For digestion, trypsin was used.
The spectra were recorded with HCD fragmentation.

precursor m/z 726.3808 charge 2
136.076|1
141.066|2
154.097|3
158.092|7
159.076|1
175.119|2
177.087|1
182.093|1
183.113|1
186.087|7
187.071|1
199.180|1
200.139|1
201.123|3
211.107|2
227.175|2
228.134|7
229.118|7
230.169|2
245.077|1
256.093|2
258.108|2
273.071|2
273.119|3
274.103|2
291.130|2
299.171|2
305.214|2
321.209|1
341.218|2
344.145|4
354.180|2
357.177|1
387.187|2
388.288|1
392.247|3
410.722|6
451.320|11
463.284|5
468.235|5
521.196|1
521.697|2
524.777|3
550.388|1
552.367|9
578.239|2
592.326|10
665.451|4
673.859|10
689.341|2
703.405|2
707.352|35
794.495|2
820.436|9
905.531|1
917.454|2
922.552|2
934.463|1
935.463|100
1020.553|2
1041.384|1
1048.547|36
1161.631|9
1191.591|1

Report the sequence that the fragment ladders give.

Since the precursor at m/z 726.3808 has charge 2+, its neutral mass is 1450.747 Da.

From the N-terminus, the b series, with one proton (1.007) as its origin:
b1 392.247: +391.240 = S with the terminal +304.21
b2 463.284: +71.037 = A
b3 592.326: +129.042 = E
b4 707.352: +115.026 = D
b5 820.436: +113.084 = L/I
b6 935.463: +115.027 = D
b7 1048.547: +113.084 = L/I
b8 1161.631: +113.084 = L/I
Between the last b ion and the whole peptide (MH+ - H2O): 272.11 = a gap, left open

Sequence with mass gaps: [+304.2071]-SAEDLDLL[gap 272.11]. Mass does not tell L from I, so L stands for either.

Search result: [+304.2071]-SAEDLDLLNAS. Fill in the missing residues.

- NAS: calculated 272.112, observed 272.11
Calculated mass 1450.748 Da; observed 1450.747 Da.

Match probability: 99%
Fragment annotation: 177.087: y2 | 291.130: y3 | 392.247: b1 | 463.284: b2 | 592.326: b3 | 707.352: b4 | 820.436: b5 | 935.463: b6 | 1048.547: b7 | 1161.631: b8 | 159.076: y2-H2O | 273.119: y3-H2O | 274.103: y3-NH3 | 387.187: y4-NH3 | 689.341: b4-H2O | 917.454: b6-H2O | 1020.553: a7 | 158.092: int(NA-CO) | 186.087: int(NA) | 199.180: int(LL-CO) | 200.139: int(LN-CO) | 201.123: int(DL-CO) | 227.175: int(LL) | 228.134: int(LN) | 229.118: int(DL) | 245.077: int(ED) | 299.171: int(LNA) | 341.218: int(LLN) | 344.145: int(DLD) | 305.214: cleaved tag